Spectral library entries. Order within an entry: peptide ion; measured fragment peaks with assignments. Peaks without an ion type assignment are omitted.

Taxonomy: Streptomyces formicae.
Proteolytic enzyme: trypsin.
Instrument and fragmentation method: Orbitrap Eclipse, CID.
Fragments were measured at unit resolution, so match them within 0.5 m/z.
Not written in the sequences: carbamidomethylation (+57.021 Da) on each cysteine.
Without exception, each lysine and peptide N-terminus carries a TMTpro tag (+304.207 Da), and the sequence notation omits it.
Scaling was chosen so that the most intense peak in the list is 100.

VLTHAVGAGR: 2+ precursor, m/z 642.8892
360.2 16 y4
376.3 17 a1
404.3 64 b1
413.7 16 b5++
459.4 13 y5
491.8 15 b7++
517.3 25 b2
527.3 19 b8++
555.8 16 b9++
618.4 14 b3
633.9 63 precursor-H2O++
755.5 19 b4
768.4 32 y8
826.6 18 b5
881.6 100 y9
925.5 24 b6
1110.6 13 b9
How sure: secure, 99%

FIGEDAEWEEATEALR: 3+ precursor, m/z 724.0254
288.1 20 y2
359.2 31 y3
469.2 25 b6++
488.2 49 y4
552.9 37 y9++
565.4 14 b2
589.3 47 y5
626.8 47 b8++
660.3 34 y6
691.3 37 b9++
755.8 26 b10++
789.5 47 y7
791.4 43 b11++
832.9 15 b12-H2O++
841.9 47 b12++
866.4 16 b5
897.4 66 b13-H2O++
918.4 41 y8
937.5 16 b6
941.9 99 b14++
998.5 83 b15++
1066.5 100 b7
1067.6 33 b7 iso1
1104.5 26 y9
How sure: secure, 99%

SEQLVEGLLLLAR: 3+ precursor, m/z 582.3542
246.1 31 y2
359.2 51 y3
360.2 7 y3 iso1
381.7 21 b4++
472.3 49 y4
473.3 9 y4 iso1
492.3 6 y9++
495.8 25 b6++
524.4 82 b7++
585.4 8 y5
637.4 84 b9++
649.3 12 b3
693.9 100 b10++
698.5 8 y6
750.4 61 b11++
755.5 27 y7
756.5 7 y7 iso1
762.5 24 b4
785.9 17 b12++
861.5 6 b5
884.5 23 y8
885.5 9 y8 iso1
1047.5 7 b7
How sure: secure, 99%